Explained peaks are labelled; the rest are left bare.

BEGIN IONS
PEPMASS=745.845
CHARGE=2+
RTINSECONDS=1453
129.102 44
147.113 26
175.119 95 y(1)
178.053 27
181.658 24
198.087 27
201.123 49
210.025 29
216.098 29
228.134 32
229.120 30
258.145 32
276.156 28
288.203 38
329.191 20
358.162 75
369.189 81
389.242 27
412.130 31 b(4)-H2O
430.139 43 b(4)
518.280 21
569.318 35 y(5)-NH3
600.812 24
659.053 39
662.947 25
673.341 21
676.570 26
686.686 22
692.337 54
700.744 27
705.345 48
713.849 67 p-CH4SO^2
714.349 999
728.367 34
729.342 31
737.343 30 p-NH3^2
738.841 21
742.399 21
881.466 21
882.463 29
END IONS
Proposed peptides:
#1 C(+39.99)ASQVGM(+15.99)TAPGTRR (very low)

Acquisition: The biological material was derived from Mus musculus. Proteins were digested with trypsin. Tandem mass spectra were obtained on Orbitrap Eclipse by means of HCD fragmentation.